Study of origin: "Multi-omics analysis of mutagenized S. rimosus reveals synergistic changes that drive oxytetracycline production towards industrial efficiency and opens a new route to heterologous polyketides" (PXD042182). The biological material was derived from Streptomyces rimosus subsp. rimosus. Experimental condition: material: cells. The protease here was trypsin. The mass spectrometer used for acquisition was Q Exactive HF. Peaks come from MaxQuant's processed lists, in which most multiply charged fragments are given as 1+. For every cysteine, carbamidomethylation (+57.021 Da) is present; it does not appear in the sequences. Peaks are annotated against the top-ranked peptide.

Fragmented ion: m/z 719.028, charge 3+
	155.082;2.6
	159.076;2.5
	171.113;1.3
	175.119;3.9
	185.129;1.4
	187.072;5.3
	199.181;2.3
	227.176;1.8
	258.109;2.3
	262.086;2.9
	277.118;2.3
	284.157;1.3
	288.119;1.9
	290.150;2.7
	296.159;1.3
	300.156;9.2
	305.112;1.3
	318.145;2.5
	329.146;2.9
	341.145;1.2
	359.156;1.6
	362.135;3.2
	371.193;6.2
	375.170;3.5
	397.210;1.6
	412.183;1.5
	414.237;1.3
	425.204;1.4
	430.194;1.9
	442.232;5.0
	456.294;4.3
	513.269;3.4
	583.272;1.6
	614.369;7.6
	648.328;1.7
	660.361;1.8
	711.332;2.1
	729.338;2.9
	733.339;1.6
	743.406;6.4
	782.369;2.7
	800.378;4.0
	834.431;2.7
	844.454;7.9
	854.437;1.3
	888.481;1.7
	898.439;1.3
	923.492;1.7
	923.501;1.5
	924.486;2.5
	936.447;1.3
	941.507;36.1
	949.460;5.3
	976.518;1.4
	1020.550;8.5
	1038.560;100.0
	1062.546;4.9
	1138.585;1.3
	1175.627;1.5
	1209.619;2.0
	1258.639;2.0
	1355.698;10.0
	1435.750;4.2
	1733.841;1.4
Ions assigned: y1 (175.12) | y4 (456.29) | y6 (614.37) | y7 (743.41) | y8 (844.45) | y9 (941.51) | y10 (1038.56) | y12 (1258.64) | y13 (1355.70) | b2 (187.07) | b3 (300.16) | b4 (371.19) | b5 (442.23) | b6 (513.27) | b8 (729.34) | b9 (800.38) | y9-H2O (923.49) | y9-NH3 (924.49) | y10-H2O (1020.55) | b8-H2O (711.33) | b9-H2O (782.37) | b11-H2O (936.45) | a2 (159.08) | a5 (414.24) | int PG (155.08) | int AL (185.13) | int ATD (288.12) | int PPT (296.16) | int PGY (318.15) | int DAPG (341.15) | int AATD (359.16) | int PPTE (425.20) | int PPTEGT (583.27)
Best candidate: DALAAATDAPGYPPTEGTPALR
Certainty: very high
Other candidates: none close
Chemical formula: C94H147N25O33 | Monoisotopic mass: 2154.0593 Da | Intensity explained: 79% | Backbone bonds with an ion: 15 of 21 | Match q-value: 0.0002 | Protein match: LL-diaminopimelate aminotransferase (dapL1, A0ABY3YSN7) | Position in protein: 44-65 | Species: Streptomyces rimosus | Precursor neutral mass: 2154.062 Da